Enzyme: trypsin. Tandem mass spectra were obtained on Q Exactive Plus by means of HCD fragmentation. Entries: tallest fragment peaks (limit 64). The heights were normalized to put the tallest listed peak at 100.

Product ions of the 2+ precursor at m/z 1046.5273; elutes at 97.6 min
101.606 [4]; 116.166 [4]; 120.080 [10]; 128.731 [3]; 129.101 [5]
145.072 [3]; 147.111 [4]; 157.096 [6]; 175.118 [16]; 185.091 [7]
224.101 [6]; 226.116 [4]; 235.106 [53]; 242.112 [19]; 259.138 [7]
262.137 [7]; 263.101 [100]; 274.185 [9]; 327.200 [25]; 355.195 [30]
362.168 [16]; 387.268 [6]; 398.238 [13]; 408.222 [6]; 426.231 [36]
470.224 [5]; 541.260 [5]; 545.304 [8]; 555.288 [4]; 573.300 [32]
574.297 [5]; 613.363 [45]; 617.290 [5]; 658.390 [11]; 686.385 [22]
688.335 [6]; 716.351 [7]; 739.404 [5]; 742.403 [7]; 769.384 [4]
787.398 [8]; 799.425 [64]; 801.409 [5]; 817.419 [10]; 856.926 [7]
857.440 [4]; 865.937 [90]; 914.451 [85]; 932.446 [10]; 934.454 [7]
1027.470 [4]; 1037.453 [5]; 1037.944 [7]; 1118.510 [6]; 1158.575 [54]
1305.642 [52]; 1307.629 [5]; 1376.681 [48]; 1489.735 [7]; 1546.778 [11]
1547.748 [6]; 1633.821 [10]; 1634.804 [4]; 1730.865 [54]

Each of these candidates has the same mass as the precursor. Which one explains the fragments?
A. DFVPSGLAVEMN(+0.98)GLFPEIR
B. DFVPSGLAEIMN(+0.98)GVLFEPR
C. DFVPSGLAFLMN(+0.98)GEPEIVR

C, i.e. DFVPSGLAFLMN(+0.98)GEPEIVR. The b and y ions that match come to 12 for A, 12 for B and 19 for C.

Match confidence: confident, 99%
Matched peaks: {"175.118": "y1", "274.185": "y2", "387.268": "y3", "613.363": "y5", "742.403": "y6", "799.425": "y7", "914.451": "y8", "1158.575": "y10", "1305.642": "y11", "1376.681": "y12", "1546.778": "y14", "1633.821": "y15", "1730.865": "y16", "865.937": "y16(2+)", "263.101": "b2", "362.168": "b3", "716.351": "b7", "787.398": "b8", "934.454": "b9", "856.926": "y16-H2O(2+)", "769.384": "b8-H2O", "235.106": "a2", "157.096": "int PS-CO", "185.091": "int PS", "224.101": "int PSG-H2O", "242.112": "int PSG", "355.195": "int PSGL", "426.231": "int PSGLA", "573.300": "int PSGLAF", "120.080": "imm F"}